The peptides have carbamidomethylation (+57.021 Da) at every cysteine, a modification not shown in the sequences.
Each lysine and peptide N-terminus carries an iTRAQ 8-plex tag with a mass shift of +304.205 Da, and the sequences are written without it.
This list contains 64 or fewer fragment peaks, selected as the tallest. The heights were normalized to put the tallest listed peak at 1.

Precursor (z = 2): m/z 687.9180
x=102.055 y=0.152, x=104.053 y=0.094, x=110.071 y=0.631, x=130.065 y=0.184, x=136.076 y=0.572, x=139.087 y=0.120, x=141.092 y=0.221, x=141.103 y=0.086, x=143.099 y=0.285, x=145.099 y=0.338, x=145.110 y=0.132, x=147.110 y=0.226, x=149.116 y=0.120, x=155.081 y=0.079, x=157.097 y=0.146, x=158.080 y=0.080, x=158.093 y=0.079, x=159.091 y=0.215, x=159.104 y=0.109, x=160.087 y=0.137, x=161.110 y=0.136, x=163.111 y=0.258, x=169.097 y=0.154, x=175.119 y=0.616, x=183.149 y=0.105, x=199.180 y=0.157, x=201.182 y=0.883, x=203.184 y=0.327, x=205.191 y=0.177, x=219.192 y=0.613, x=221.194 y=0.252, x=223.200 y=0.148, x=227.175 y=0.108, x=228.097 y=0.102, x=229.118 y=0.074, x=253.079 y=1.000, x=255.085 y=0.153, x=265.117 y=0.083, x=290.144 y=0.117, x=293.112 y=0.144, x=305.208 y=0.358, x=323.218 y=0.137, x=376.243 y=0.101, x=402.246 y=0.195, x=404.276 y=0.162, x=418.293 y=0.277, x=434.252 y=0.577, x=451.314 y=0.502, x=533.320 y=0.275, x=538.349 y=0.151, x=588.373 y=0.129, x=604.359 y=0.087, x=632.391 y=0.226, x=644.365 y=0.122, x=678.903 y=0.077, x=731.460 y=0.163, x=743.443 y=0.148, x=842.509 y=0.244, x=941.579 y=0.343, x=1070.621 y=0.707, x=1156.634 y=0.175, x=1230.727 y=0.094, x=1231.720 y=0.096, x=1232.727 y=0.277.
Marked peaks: 175.12 y1 +R; 402.25 y3 +NL; 644.37 y5 +LE; 743.44 y6 +V; 842.51 y7 +V; 941.58 y8 +V; 434.25 b1 +E; 533.32 b2 +V; 632.39 b3 +V; 731.46 b4 +V; 158.09 y1-NH3; 102.06 immonium E
Match: EVVVLENLR
Estimated confidence: 0.99
PTMs: only the fixed ones
Chemical formula: C54[13C]7H107N16[15N]O18
Calculated monoisotopic mass: 1373.8185 Da
Error: +2.1 ppm
Intensity explained: 21%
Cleavages seen: 6 of 8
Taxon: Penaeus vannamei

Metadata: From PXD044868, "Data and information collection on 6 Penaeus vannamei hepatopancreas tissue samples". This one is from Penaeus vannamei. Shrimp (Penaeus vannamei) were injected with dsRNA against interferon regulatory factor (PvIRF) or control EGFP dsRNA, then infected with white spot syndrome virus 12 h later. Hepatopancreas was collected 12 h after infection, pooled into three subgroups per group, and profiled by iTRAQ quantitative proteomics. The sample: material: hepatopancreas; treatment: white spot syndrome virus infection; time: 12 h post infection. The proteins underwent trypsin digestion. The peptides were measured on Q Exactive HF.